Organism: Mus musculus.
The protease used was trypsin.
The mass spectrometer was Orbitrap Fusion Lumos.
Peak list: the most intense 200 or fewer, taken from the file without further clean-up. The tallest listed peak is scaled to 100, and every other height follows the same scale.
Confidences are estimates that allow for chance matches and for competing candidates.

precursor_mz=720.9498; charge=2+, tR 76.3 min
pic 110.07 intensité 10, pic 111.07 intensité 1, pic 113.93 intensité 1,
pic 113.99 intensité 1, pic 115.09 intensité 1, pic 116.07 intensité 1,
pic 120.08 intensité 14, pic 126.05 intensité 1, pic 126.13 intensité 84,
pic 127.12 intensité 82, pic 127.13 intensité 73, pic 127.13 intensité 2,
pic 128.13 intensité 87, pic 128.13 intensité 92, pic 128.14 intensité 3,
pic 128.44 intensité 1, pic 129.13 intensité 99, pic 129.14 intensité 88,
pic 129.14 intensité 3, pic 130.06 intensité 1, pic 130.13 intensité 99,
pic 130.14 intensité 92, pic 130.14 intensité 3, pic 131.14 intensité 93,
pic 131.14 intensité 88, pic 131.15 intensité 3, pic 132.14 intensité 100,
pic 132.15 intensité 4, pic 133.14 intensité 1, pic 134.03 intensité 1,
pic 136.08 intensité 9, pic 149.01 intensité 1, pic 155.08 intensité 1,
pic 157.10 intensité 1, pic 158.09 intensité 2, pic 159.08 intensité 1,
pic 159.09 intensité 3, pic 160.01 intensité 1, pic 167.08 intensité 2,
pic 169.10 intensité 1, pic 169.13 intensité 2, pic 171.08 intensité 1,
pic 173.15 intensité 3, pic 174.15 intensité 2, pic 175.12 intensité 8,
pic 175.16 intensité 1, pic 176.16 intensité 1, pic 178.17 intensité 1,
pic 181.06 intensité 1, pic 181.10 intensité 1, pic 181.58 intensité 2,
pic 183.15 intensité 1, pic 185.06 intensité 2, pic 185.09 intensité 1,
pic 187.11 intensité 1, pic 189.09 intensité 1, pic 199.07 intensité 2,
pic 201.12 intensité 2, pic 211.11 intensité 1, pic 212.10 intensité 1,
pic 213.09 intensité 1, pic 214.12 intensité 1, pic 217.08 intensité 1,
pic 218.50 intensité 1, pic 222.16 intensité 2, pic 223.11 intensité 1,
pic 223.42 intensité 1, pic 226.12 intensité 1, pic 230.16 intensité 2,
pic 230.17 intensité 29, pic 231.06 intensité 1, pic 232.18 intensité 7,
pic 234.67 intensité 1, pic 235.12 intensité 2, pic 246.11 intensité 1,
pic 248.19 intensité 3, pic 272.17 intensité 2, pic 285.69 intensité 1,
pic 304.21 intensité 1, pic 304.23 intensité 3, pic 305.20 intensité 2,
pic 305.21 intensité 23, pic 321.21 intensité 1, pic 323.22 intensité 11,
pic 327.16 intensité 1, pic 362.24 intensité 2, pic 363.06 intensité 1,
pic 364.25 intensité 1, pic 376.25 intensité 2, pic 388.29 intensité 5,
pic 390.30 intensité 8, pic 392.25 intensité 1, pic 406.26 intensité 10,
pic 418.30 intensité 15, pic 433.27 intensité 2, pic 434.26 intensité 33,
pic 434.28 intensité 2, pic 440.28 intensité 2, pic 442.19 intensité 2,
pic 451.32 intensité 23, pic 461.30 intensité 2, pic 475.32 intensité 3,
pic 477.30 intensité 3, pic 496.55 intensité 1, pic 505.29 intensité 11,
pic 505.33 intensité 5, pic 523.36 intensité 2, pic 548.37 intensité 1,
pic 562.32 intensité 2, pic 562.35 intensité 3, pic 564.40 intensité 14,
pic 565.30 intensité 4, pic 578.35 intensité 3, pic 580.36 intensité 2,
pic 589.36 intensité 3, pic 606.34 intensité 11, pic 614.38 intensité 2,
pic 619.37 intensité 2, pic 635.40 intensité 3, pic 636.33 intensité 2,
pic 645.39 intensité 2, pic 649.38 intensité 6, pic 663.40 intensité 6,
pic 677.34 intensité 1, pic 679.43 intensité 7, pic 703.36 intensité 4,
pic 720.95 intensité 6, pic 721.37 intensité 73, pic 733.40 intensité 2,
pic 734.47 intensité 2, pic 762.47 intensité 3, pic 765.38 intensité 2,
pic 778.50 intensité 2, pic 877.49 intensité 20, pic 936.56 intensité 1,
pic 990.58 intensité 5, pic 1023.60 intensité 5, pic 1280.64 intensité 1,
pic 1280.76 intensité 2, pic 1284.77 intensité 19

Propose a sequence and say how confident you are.
[TMTpro]-LSGTVDIK[TMTpro]
Match probability: 0.99

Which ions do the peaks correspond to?
451.32 -> y_1, 564.40 -> y_2, 679.43 -> y_3, 778.50 -> y_4, 440.28 -> y_5(2+), 936.56 -> y_6, 1023.60 -> y_7, 418.30 -> b_1, 505.33 -> b_2, 562.35 -> b_3, 663.40 -> b_4, 762.47 -> b_5, 877.49 -> b_6, 990.58 -> b_7, 645.39 -> b_4-H2O, 390.30 -> a_1, 635.40 -> a_4, 734.47 -> a_5, 720.95 -> precursor(2+), 246.11 -> int SGT, 305.21 -> whole tag, 126.13 -> tag reporter, 127.12 -> tag reporter, 127.13 -> tag reporter, 127.13 -> tag reporter, 128.13 -> tag reporter, 128.13 -> tag reporter, 128.14 -> tag reporter, 129.13 -> tag reporter, 129.14 -> tag reporter, 129.14 -> tag reporter, 130.13 -> tag reporter, 130.14 -> tag reporter, 130.14 -> tag reporter, 131.14 -> tag reporter, 131.14 -> tag reporter, 131.15 -> tag reporter, 132.14 -> tag reporter, 132.15 -> tag reporter, 133.14 -> tag reporter

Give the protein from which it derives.
Tudor domain-containing protein 3 (Tdrd3, Q91W18), residues 129 to 136.

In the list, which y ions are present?
y1, y2, y3, y4, y5, y6 and y7.

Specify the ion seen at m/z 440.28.
For m/z 440.28, the assignment is y_5(2+): the last 5 residues (TVDIK), charge 2+.